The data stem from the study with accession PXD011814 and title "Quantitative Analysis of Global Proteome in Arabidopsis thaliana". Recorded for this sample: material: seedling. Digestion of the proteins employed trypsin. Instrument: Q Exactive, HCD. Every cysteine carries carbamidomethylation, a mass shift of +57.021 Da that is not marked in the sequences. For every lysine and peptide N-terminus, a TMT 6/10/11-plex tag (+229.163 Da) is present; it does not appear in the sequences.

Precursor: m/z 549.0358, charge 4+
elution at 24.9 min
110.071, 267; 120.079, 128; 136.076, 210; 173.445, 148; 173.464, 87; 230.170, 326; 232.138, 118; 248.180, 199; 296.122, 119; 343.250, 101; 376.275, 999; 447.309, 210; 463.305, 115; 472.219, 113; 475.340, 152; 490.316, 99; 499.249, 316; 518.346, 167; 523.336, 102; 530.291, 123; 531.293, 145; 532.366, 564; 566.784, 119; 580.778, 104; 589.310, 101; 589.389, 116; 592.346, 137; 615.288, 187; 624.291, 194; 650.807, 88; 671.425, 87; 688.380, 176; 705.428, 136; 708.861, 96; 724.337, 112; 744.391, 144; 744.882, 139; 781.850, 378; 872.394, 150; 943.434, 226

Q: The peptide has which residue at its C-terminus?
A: Lysine (K)

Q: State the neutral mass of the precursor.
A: M = (m/z − 1.00728) × 4 = 2192.114 Da.

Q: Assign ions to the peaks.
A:
376.275 y1+
475.340 y2+
532.366 y3+
343.250 b1+
589.310 b3+
688.380 b4+
499.249 b7++
580.778 b8++
624.291 b9++
724.337 b11++
781.850 b12++
615.288 b9-H2O++
650.807 b10-H2O++
110.071 imm(H)
136.076 imm(Y)
230.170 intact tag

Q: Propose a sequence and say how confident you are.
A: LMDVHGDYSAEDVGVK
Chance of being right: 99%
Next best: none close

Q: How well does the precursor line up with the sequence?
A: The error is -2.2 ppm relative to the theoretical m/z of 549.0370.

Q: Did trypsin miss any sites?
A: There are none.

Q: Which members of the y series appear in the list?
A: y1, y2 and y3.